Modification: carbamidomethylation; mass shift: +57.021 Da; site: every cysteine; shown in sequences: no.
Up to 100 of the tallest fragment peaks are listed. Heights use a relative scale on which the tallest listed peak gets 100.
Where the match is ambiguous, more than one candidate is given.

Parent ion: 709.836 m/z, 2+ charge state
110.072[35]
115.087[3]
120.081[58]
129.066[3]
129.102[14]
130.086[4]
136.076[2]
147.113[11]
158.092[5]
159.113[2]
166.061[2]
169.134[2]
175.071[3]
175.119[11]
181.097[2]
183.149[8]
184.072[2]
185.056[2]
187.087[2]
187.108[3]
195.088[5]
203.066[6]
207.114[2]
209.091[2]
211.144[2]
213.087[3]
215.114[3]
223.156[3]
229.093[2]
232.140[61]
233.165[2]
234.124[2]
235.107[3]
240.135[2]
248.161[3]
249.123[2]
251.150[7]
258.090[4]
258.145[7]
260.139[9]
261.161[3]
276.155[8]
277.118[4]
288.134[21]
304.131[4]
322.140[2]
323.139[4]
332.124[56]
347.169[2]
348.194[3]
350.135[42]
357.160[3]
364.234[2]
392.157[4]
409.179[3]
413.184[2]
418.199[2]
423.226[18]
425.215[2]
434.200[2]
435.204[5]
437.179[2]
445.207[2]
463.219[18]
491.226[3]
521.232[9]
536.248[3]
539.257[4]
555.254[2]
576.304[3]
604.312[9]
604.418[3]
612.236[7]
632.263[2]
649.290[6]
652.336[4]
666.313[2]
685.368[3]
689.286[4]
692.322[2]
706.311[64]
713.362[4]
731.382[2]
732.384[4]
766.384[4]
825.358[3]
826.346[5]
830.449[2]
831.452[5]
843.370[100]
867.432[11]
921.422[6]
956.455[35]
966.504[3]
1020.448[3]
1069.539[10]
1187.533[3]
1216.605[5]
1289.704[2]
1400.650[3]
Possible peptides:
1. DSFLLHGQSSDGR | 99%
Molecular formula: C59H91N19O22
Theoretical neutral mass: 1417.6586 Da
Explained intensity: 70%
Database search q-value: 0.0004
Observed mass: 1417.657 Da
Stretches of unproven order: D1-S2
Fragment annotation:
y1: 175.12
y2: 232.14
y3: 347.17
y4: 434.20
y5: 521.23
y6: 649.29
y7: 706.31
y8: 843.37
y9: 956.46
y10: 1069.54
y11: 1216.61
b2: 203.07
b3: 350.14
b4: 463.22
b5: 576.30
b6: 713.36
b11: 1187.53
y1-NH3: 158.09
y2-NH3: 215.11
y6-NH3: 632.26
y7-NH3: 689.29
y8-H2O: 825.36
y8-NH3: 826.35
y8-H2O++: 413.18
b2-H2O: 185.06
b3-H2O: 332.12
b4-H2O: 445.21
a2: 175.07
a3: 322.14
a6: 685.37
HG internal: 195.09
SF-CO internal: 207.11
LH-CO internal: 223.16
FL-CO internal: 233.17
SF internal: 235.11
LH internal: 251.15
FL internal: 261.16
SFL internal: 348.19
LLH internal: 364.23
imm(H): 110.07
imm(F): 120.08

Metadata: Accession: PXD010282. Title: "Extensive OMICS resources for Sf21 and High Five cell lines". Organisms in this study: Spodoptera frugiperda and Trichoplusia ni. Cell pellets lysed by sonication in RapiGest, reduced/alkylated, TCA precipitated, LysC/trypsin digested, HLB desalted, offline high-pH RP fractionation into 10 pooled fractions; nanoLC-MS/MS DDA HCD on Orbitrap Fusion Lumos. Proteolysis: trypsin. These are deconvoluted peaks, so an ion of higher charge, the precursor included, can appear at its 1+ m/z.